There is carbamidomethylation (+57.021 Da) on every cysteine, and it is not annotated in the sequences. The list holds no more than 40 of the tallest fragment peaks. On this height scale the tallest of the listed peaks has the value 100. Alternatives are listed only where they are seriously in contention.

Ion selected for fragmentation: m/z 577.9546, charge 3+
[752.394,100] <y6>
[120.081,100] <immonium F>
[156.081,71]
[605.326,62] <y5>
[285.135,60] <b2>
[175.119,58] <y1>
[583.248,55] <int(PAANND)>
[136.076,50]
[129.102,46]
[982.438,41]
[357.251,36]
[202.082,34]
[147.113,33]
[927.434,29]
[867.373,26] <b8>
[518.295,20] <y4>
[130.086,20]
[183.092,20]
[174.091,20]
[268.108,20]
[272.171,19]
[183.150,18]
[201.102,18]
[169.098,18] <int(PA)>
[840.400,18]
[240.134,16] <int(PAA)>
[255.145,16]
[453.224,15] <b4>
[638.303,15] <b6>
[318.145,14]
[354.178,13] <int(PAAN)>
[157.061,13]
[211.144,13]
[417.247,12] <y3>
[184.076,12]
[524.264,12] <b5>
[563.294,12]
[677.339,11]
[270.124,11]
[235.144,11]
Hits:
  FHPAANNDIFSTIER (very strong)
Modified residues: none | Mass error: +2.5 ppm | Explained intensity: 49% | Cleavages seen: 10 of 14 | Source protein: CoA-substrate-specific enzyme activase domain protein (TDE_1695, Q73M16) | Residues: 1314-1328 | Organism: Treponema denticola | Observed mass: 1730.842 Da | Order taken from the database: F1-H2, P3-A4, N7-D8, I13-E14

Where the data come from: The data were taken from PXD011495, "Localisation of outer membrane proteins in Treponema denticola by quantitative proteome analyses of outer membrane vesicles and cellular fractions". The analysed material came from Treponema denticola ATCC 35405. Sample conditions: strain: ATCC 35405. Enzyme: trypsin. Recorded with HCD fragmentation (instrument: Q Exactive).